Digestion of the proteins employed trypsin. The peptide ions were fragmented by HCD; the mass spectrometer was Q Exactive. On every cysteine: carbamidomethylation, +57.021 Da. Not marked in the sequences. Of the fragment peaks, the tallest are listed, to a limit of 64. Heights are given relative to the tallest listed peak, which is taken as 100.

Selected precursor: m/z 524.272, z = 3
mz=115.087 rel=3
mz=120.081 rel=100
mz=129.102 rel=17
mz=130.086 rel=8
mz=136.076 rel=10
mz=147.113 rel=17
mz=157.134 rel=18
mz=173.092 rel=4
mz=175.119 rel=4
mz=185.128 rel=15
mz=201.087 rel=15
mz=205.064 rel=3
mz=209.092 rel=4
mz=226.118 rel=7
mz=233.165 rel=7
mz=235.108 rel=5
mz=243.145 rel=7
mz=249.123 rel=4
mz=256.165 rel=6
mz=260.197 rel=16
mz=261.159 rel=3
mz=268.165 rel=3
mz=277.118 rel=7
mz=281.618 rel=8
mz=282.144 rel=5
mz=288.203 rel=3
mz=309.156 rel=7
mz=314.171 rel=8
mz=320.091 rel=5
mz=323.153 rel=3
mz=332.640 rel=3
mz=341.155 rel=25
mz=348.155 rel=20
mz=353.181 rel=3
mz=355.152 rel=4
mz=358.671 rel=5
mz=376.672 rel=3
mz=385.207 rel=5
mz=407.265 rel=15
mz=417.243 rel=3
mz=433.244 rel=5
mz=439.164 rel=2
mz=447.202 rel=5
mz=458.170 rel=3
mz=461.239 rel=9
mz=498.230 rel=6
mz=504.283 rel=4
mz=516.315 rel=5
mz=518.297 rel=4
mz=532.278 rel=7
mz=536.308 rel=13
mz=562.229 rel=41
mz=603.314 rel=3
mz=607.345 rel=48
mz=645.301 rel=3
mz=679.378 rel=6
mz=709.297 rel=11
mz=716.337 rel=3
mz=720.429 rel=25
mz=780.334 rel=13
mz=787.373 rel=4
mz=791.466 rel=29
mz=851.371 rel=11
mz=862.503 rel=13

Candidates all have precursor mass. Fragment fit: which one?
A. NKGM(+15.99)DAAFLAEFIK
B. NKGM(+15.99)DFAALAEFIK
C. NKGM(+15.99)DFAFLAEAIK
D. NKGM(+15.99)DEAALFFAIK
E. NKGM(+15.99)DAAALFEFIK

Answer: B (NKGM(+15.99)DFAALAEFIK). Matches (b and y ions) = 11 for A, 16 for B, 11 for C, 6 for D and 8 for E.

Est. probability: 99%
Identified fragments: 120.081 imm F | 607.345 y5 | 562.229 b5 | 791.466 y7 | 720.429 y6 | 348.155 internal-AEF | 157.134 internal-AL-CO | 147.113 y1 | 129.102 y1-H2O | 260.197 y2 | 407.265 y3 | 185.128 internal-AL | 201.087 internal-AE | 862.503 y8 | 536.308 y4 | 780.334 b7 | 851.371 b8 | 709.297 b6 | 461.239 internal-LAEF | 130.086 y1-NH3 | 314.171 internal-LAE | 281.618 b5++ | 233.165 internal-FI-CO | 226.118 b2-NH3 | 243.145 b2 | 277.118 internal-EF | 498.230 b5-CH4SO | 256.165 internal-AAL | 447.202 b4 | 320.091 internal-GM(+15.99)D | 385.207 internal-ALAE | 355.152 b6++ | 787.373 b8-CH4SO | 518.297 y4-H2O | 249.123 internal-EF-CO | 173.092 internal-AE-CO | 645.301 b6-CH4SO | 205.064 internal-GM(+15.99) | 716.337 b7-CH4SO | 261.159 internal-FI